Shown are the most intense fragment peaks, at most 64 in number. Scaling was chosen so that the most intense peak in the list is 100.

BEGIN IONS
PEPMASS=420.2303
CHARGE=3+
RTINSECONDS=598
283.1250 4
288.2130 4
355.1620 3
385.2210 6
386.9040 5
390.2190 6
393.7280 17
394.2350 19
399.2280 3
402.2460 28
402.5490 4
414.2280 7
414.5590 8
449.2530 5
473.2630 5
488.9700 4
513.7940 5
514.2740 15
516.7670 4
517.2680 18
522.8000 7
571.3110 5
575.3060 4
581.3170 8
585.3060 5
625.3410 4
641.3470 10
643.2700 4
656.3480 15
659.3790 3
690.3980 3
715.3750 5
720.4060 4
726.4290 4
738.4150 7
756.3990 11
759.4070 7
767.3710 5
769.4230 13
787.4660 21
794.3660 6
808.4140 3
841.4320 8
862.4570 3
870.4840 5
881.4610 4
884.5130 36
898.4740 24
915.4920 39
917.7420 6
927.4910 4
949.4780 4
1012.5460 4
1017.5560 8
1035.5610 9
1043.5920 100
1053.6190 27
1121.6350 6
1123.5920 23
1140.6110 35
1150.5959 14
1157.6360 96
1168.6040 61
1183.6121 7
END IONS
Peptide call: TNKEIRDINR - firm, 99%
Calculated mass: 1257.6789 Da; Intensity explained: 49%; Residues the ladder does not order: I5-R6, I8-R10
Ions assigned:
1043.5920	y8
1157.6360	y9
915.4920	y7
1140.6110	y9-NH3
402.2460	y3
898.4740	y7-NH3
517.2680	y4
393.7280	y6 2+
656.3480	y5-NH3
769.4230	y6-NH3
414.5590	prec-NH3 3+
414.2280	prec-H2O 3+
385.2210	y3-NH3
449.2530	y7-H2O 2+
513.7940	y8-NH3 2+

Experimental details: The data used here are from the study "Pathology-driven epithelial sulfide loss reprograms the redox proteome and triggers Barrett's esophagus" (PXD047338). Origin (species): Homo sapiens. Sample conditions: material: esophageal biopsy. Peptides were produced with trypsin as the protease. Acquired on timsTOF Pro 2.